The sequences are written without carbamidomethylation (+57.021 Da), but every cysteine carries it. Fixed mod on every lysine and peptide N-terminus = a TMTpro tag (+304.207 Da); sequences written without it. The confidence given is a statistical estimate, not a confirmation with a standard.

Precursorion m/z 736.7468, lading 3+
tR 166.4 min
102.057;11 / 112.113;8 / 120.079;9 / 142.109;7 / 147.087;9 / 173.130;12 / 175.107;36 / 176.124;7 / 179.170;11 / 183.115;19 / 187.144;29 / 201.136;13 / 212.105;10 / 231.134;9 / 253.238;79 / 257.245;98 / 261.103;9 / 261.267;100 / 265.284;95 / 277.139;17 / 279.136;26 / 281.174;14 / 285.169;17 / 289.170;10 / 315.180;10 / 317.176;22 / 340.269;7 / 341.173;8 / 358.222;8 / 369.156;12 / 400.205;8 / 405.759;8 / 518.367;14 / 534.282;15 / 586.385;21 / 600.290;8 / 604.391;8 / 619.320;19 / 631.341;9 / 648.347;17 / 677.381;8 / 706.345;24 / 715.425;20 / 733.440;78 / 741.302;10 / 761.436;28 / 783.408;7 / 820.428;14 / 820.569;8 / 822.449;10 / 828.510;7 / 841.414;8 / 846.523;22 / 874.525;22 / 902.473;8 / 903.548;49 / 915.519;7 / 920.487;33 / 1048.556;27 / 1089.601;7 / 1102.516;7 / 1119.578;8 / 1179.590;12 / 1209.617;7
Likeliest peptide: VLSELGVSAQTLSAMEIR, probability 0.99
Mods: only the fixed ones; Formula: C89[13C]7H167N23[15N]2O31S; Mass error: +1.3 ppm; Backbone bonds with an ion: 9 of 17; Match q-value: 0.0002; Organism: Cricetulus griseus
Peak assignments: 619.32 (y5); 706.35 (y6 +S); 920.49 (y8 +TL); 1048.56 (y9 +Q); 1119.58 (y10 +A); 604.39 (b3 +VLS); 733.44 (b4 +E); 846.52 (b5 +L); 903.55 (b6 +G); 902.47 (y8-H2O); 586.39 (b3-H2O); 715.43 (b4-H2O); 828.51 (b5-H2O)

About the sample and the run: The sample was prepared from Cricetulus griseus. Protease: trypsin. Acquisition was done on timsTOF Pro.